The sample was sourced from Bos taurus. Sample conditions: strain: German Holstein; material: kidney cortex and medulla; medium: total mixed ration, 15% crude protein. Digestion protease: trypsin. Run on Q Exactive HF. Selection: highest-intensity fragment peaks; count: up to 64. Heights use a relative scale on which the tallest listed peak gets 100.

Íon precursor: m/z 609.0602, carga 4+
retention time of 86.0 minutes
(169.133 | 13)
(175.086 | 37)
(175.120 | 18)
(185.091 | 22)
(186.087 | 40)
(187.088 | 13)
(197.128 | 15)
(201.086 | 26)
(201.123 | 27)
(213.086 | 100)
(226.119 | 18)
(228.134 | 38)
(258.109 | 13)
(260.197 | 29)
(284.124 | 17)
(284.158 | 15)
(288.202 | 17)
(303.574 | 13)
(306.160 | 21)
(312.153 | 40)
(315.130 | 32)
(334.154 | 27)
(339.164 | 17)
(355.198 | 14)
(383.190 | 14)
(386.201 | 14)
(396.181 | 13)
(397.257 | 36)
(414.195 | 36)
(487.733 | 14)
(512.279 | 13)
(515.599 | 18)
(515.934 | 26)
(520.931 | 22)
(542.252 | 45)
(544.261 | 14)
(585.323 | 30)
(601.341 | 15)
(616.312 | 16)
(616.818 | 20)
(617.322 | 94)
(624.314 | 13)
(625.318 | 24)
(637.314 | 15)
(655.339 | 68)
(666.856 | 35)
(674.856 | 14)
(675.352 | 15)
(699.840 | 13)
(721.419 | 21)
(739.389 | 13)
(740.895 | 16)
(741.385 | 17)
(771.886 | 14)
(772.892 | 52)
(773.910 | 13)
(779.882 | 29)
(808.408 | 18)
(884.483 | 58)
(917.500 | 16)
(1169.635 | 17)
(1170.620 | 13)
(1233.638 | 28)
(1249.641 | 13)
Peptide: GGAEVQIFAPDVPQM[Dioxidation]HVIDHIK (confidence 0.85)
Modifications: dioxidation on M15; Chemical formula: C108H169N29O33S; Monoisotopic mass: 2432.2158 Da; Error: -1.7 ppm; Bonds covered: 11 of 21; Observed mass: 2432.212 Da; Stretches of unproven order: G1-A3, F8-A9, P10-D11, P13-I18, I21-K22
Marked peaks: b7 at 655.339, b6 at 542.252, PDV internal at 312.153, b3 at 186.087, b5 at 414.195, y3 at 397.257, b4 at 315.130, y2 at 260.197, y10²⁺ at 625.318, y13³⁺ at 520.931, y10-NH3²⁺ at 616.818, APD internal at 284.124, y10-H2O²⁺ at 616.312, y11²⁺ M+1 at 675.352, APDV internal at 383.190, y11²⁺ at 674.856, a5 at 386.201, y13-H2O²⁺ at 771.886, b5-H2O at 396.181, GAE internal at 258.109, b3 M+1 at 187.088, y4 at 512.279, y10 at 1249.641